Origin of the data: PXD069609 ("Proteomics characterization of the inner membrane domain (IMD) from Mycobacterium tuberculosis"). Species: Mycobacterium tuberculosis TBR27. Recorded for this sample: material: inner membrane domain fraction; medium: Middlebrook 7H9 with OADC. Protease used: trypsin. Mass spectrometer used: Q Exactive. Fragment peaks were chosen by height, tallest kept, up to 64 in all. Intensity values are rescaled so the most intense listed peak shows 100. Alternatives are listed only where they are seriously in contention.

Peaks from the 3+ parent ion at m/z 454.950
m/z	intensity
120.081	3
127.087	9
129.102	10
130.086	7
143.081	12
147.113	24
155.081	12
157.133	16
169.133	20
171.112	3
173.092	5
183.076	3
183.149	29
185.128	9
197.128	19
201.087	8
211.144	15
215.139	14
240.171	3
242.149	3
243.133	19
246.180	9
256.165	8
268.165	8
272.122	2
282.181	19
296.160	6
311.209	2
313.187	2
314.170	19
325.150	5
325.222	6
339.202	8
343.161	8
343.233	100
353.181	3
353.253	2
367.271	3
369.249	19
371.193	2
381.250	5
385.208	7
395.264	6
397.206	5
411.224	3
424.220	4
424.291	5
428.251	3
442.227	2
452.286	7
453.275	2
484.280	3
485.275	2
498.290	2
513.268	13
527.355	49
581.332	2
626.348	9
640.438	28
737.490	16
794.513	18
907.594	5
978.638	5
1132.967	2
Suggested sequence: AAIEALGPIALPVK [almost certain]
Formula: C64H111N15O17 | Bonds covered: 11 of 13 | Source protein: Large ribosomal subunit protein bL9 (rplI, P9WH79) | Protein's organism: Mycobacterium tuberculosis | Neutral mass: 1361.828 Da | Order taken from the database: A10-L11
Identified fragments:
120.081	3	?
127.087	9	internal GP-CO
129.102	10	y1-H2O+
130.086	7	y1-NH3+
143.081	12	b2+
147.113	24	y1+
155.081	12	internal GP
157.133	16	internal AI-CO
169.133	20	internal PV-CO
171.112	3	internal LG
173.092	5	internal EA-CO
183.076	3	internal EA-H2O
183.149	29	internal PI-CO
185.128	9	internal AI
197.128	19	internal PV
201.087	8	internal EA
211.144	15	internal PI
215.139	14	internal IE-CO
240.171	3	?
242.149	3	internal ALG
243.133	19	internal IE
246.180	9	y2+
256.165	8	b3+
268.165	8	internal LGP
272.122	2	?
282.181	19	internal PIA
296.160	6	internal AIE-H2O
311.209	2	?
313.187	2	?
314.170	19	internal AIE
325.150	5	?
325.222	6	y3-H2O+
339.202	8	internal ALGP
343.161	8	?
343.233	100	y3+
353.181	3	?
353.253	2	?
367.271	3	?
369.249	19	y7++
371.193	2	internal EALG
381.250	5	internal LGPI
385.208	7	b4+
395.264	6	internal PIAL
397.206	5	?
411.224	3	?
424.220	4	?
424.291	5	?
428.251	3	?
442.227	2	?
452.286	7	?
453.275	2	?
484.280	3	?
485.275	2	?
498.290	2	?
513.268	13	?
527.355	49	y5+
581.332	2	?
626.348	9	b7+
640.438	28	y6+
737.490	16	y7+
794.513	18	y8+
907.594	5	y9+
978.638	5	y10+
1132.967	2	?